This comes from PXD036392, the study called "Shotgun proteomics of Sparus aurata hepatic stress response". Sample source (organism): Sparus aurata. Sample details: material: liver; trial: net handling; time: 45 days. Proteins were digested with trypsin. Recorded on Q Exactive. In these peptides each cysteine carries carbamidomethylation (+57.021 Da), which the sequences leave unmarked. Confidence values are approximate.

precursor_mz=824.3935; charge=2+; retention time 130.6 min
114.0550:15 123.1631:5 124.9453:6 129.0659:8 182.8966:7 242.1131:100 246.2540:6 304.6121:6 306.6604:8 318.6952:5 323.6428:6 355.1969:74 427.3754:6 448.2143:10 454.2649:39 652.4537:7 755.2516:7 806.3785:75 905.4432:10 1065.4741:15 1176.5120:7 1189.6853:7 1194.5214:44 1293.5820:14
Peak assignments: 242.1131 [b2] | 806.3785 [y7] | 355.1969 [b3] | 1194.5214 [y10] | 454.2649 [b4] | 1065.4741 [y9] | 114.0550 [b1] | 1293.5820 [y11] | 448.2143 [y4] | 905.4432 [y8] | 1176.5120 [y10-H2O]
Assignment: (+42.01)-AQLVECVPNFSEGR
How sure: firm, 99%
PTMs: acetylation on the N-terminus
Formula: C70H110N20O24S
Monoisotopic mass: 1646.7723 Da
Mass error: +0.1 ppm
Matched intensity: 83%
Protein match: Formimidoyltransferase-cyclodeaminase (FTCD, A0A671YZ77)